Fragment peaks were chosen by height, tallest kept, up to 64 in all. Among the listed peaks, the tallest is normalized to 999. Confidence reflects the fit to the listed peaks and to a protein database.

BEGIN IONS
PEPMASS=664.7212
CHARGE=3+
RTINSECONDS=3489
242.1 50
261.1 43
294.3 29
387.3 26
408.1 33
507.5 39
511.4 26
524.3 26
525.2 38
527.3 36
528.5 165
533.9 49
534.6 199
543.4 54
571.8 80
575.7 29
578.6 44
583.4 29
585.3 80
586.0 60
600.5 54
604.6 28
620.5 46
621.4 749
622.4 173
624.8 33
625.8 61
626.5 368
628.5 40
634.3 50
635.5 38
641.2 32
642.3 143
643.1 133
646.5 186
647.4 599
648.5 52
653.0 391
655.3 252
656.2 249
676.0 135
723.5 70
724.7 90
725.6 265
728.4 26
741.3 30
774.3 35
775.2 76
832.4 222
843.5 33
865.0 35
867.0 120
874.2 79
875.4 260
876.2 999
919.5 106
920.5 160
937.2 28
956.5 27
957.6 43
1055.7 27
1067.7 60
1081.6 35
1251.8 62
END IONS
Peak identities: 1055.7: y9 | 528.5: y9++ | 1251.8: y11 +PV | 626.5: y11++ | 676.0: y12++ +V | 725.6: y13++ +V | 775.2: y14++ +V | 832.4: y15++ +D | 876.2: y16++ +S | 242.1: b2 +LQ | 543.4: b5 +SDV | 642.3: b6 +V | 741.3: b7 +V | 920.5: b17++ | 867.0: y16-H2O++ | 525.2: b5-H2O | 723.5: b7-H2O | 919.5: b9-H2O
Candidates:
1) LQSDVVVPVPQSHQVLIK[Label:13C(6)] (confidence 0.90)
Modified residues: a heavy SILAC label on K18 | Formula: C84[13C]6H152N24O26 | Error: -4.7 ppm | Matched intensity: 39% | Bonds covered: 8 of 17 | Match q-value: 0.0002 | From protein: Quinone oxidoreductase (Cryz, P47199) | Residues: 24-41 | Organism: Mus musculus | Observed mass: 1991.142 Da | Order not shown by the fragments: L1-Q2, P8-V9, P10-I17

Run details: The sample is from Mus musculus. The proteins had been digested by trypsin. Instrument for these spectra: LTQ Orbitrap. Fragment tolerance: 0.5 m/z.